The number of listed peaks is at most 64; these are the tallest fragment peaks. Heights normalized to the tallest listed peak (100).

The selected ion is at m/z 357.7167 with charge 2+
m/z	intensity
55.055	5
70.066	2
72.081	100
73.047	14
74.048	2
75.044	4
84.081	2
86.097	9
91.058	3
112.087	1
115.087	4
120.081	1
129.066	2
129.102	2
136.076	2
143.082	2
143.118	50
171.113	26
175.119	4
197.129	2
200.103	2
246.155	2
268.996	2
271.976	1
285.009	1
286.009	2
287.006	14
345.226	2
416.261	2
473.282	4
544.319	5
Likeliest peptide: VAAGAVAR
P(correct): 0.99
Modifications: none | Molecular formula: C30H55N11O9 | Precursor error: +0.6 ppm | Matched intensity: 75% | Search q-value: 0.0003 | Observed mass: 713.419 Da
Ion assignments: immonium V (72.081), immonium R-NH3 (112.087), int. AA-CO (115.087), int. AG (129.066), int. AA (143.082), a2 (143.118), b2 (171.113), y1 (175.119), int. AAG (200.103), y2 (246.155), y3 (345.226), y4 (416.261), y5 (473.282), y6 (544.319)

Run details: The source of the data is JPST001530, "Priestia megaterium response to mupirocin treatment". The sample was obtained from Priestia megaterium NBRC 15308 = ATCC 14581. The sample: strain: NBRC 15308 (ATCC 14581). Proteins were subjected to digestion with trypsin. The mass spectrometer used for acquisition was Q Exactive.